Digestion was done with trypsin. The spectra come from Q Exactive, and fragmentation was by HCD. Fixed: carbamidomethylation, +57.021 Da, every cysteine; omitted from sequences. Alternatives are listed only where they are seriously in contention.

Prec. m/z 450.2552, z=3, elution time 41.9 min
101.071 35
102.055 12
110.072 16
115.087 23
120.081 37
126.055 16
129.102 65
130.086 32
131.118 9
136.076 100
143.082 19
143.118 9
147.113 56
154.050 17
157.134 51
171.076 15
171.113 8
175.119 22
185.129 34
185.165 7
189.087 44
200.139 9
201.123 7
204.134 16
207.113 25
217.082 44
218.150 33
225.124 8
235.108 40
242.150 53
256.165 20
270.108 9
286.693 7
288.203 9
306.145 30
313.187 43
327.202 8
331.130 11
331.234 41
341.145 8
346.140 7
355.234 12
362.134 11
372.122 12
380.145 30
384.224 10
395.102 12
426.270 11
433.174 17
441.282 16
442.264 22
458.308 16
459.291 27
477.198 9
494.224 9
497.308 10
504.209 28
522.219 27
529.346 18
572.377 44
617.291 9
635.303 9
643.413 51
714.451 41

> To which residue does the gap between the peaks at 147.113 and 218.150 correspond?
Delta = 71.037; match: alanine (A) (residue mass 71.037).

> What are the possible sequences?
#1 SEYAALAALQLAK (0.99)

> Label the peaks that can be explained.
147.11  y1
218.15  y2
331.23  y3
459.29  y4
572.38  y5
286.69  y5(2+)
643.41  y6
714.45  y7
217.08  b2
380.15  b3
522.22  b5
635.30  b6
129.10  y1-H2O
130.09  y1-NH3
200.14  y2-H2O
201.12  y2-NH3
441.28  y4-H2O
442.26  y4-NH3
362.13  b3-H2O
433.17  b4-H2O
504.21  b5-H2O
617.29  b6-H2O
189.09  a2
494.22  a5
115.09  int(AA-CO)
143.08  int(AA)
157.13  int(AL-CO)
185.13  int(AL)
207.11  int(YA-CO)
235.11  int(YA)
242.15  int(LQ)
256.17  int(AAL)
306.15  int(YAA)
313.19  int(ALQ)
327.20  int(AALA)
355.23  int(LQL)
384.22  int(AALQ)
426.27  int(ALQL)
101.07  Q immonium
102.06  E immonium
136.08  Y immonium

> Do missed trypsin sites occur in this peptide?
There are none.